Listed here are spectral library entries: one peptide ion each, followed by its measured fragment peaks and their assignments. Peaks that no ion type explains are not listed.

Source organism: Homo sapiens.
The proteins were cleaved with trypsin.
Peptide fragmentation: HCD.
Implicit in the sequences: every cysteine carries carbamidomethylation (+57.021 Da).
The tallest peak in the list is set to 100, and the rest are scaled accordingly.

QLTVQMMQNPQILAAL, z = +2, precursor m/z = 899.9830
115.087	28	AA-CO internal
143.082	15	AA internal
185.129	16	y2-H2O
203.139	25	y2
226.118	100	PQ internal
227.176	11	IL internal
242.150	22	b2
256.165	15	y3-H2O
339.203	32	PQI internal
340.162	19	QNP internal
343.198	11	b3
424.256	16	b4-H2O
425.238	13	b4-NH3
442.268	12	b4
452.287	14	PQIL internal
453.246	11	NPQI internal
523.324	13	PQILA internal
553.298	13	b5-NH3
570.326	15	b5
683.354	12	b6-H2O
684.342	21	b6-NH3
701.365	24	b6
832.405	10	b7
942.451	11	b8-H2O
960.464	23	b8
1056.495	18	b9-H2O
1057.484	26	b9-NH3
1074.509	69	b9
1299.620	25	b11
ID confidence: 99%

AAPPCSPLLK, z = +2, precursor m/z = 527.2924
115.087	6	a2
129.103	9	y1-H2O
130.087	5	y1-NH3
143.082	7	b2
147.113	11	y1
260.197	4	y2
407.729	18	y7(2+)
442.176	3	PPCS internal
456.255	100	y8(2+)
557.365	2	y5
652.316	9	PPCSPL internal
717.396	3	y6
814.451	19	y7
911.505	8	y8
ID confidence: 99%

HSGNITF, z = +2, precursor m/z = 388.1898
110.072	34	imm. H
120.081	100	imm. F
166.087	66	y1
225.098	25	b2
267.134	18	y2
305.650	7	b6(2+)
396.163	77	b4
481.253	33	a5
509.248	54	b5
592.284	9	b6-H2O
ID confidence: 95%

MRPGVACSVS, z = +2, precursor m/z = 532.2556
133.043	22	imm. C(cam)
187.108	20	y2-H2O
205.118	19	y2
254.150	19	PGV internal
271.122	48	b2-NH3
288.149	49	b2
306.668	42	b6(2+)
386.682	25	b7(2+)
421.193	22	b8-H2O(2+)
430.200	37	b8(2+)
470.727	23	b9-H2O(2+)
541.294	53	b5
612.330	44	b6
772.359	28	b7
831.396	30	a8
841.383	100	b8-H2O
859.394	88	b8
ID confidence: 99%